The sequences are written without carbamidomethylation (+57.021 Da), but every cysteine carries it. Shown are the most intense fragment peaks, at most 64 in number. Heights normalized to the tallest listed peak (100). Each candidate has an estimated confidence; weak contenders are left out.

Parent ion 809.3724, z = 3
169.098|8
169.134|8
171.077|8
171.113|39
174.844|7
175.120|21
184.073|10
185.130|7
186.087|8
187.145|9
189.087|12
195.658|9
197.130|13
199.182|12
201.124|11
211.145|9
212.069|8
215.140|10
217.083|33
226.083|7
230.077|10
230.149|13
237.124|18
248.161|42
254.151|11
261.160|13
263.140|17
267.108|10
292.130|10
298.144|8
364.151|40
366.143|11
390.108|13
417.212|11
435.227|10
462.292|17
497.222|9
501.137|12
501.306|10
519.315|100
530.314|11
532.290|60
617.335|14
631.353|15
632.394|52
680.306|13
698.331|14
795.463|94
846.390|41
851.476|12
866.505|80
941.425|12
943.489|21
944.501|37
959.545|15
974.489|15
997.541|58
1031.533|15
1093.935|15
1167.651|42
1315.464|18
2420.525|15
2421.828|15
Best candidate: TDFYDQCNDVGLMAYLGTITK picked at isotope +1
Match probability: 0.70
Also possible: TDFYDQCN[+0.9840]DVGLMAYLGTITK 0.10; TDFYDQ[+0.9840]CNDVGLMAYLGTITK 0.05
Protein match: COP9 signalosome complex subunit 6 (COPS6, Q7L5N1)
Measured neutral mass: 2425.095 Da (M+1 peak)
Annotated peaks under the best match:
y2 +TK: 248.161
y4 +TI: 462.292
y5 +G: 519.315
y6 +L: 632.394
y7 +Y: 795.463
y8 +A: 866.505
y9 +M: 997.541
y11 +GL: 1167.651
b2 +TD: 217.083
b3 +F: 364.151
y2-H2O: 230.149
y5-H2O: 501.306
a2: 189.087
int(GL): 171.113
int(TI-CO): 187.145
int(TI-H2O): 197.130
int(TI): 215.140
int(ND): 230.077
int(CND): 390.108
int(YLGT): 435.227

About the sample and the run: Species sampled: Homo sapiens. The sample: material: colon mucosa biopsy; clinical group: rheumatoid arthritis, gastrointestinal healthy; method: label-free LC-MS/MS, Q Exactive Plus, positive DDA. Protein digestion was performed with trypsin. Fragmentation by HCD.